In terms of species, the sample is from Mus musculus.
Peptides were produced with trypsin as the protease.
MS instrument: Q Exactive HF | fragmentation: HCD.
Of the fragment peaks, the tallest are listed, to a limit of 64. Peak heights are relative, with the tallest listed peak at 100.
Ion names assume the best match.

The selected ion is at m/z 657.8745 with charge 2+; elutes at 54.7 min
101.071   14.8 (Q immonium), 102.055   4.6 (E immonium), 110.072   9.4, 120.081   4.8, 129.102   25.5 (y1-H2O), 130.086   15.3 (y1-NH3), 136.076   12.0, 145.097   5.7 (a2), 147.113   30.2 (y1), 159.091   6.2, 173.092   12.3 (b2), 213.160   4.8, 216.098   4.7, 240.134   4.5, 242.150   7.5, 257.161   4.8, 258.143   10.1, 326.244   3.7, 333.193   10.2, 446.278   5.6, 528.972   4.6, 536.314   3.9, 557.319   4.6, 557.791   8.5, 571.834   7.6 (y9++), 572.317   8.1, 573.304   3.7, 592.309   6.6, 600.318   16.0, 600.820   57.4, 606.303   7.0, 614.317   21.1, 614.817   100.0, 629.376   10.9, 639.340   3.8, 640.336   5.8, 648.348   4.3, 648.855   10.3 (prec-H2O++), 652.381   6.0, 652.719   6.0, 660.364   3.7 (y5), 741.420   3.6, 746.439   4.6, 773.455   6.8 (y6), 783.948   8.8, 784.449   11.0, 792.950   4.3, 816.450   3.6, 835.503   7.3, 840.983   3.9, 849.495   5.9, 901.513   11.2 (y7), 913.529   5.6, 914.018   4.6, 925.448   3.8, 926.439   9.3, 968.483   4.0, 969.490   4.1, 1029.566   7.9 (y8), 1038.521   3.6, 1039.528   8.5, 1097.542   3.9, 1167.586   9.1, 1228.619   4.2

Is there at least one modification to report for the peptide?
No reportable modification.

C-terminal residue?
Residue: lysine (K).

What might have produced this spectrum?
TALQQLERIDK
Confidence in the match: very strong
Other contenders: n/a

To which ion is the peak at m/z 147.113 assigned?
m/z 147.113 is labelled y1, which refers to the last residue (K), charge 1+.

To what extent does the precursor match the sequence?
With a calculated m/z of 657.8724, the error comes to +3.1 ppm.

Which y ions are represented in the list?
y1, y5, y6, y7, y8 and y9.

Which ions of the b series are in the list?
b2.